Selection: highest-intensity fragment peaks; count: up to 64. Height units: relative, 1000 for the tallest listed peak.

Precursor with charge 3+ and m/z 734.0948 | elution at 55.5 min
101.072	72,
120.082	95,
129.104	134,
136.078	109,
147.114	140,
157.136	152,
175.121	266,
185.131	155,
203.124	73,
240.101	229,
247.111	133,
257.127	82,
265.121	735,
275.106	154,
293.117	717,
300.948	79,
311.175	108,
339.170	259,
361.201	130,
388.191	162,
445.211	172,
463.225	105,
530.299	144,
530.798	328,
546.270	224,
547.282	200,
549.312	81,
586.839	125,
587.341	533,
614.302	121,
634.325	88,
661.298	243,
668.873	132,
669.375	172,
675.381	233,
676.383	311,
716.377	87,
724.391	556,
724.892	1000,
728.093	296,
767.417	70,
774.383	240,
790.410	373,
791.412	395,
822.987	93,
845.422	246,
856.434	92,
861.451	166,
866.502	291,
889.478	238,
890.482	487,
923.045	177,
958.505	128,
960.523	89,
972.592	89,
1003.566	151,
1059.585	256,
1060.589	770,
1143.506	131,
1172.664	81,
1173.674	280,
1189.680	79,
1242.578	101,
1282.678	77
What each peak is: 101.072 is a1, 129.104 is y1-H2O, 147.114 is y1, 240.101 is b2-NH3, 257.127 is b2, 339.170 is b3-NH3, 728.093 is precursor-H2O^3, 767.417 is b7-H2O, 822.987 is y14^2, 866.502 is y15^2, 923.045 is y16^2, 1172.664 is y10-NH3, 1189.680 is y10
Ranking:
1) QQVLSTQLLDEKETLLTLK (high, 90%)
Modified residues: none; Elemental formula: C97H170N24O33; Monoisotopic mass: 2199.2362 Da; Mass error: +12.0 ppm; Intensity explained: 14%; Backbone bonds with an ion: 6 of 18; Order taken from the database: T6-L9, D10-L18

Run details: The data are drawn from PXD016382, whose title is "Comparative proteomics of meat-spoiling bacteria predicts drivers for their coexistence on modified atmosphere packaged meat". Sample details: material: bacterial cells; medium: meat simulation medium; time: exponential growth phase. The protease here was trypsin. The instrument was Q Exactive HF-X, and the fragmentation method was HCD.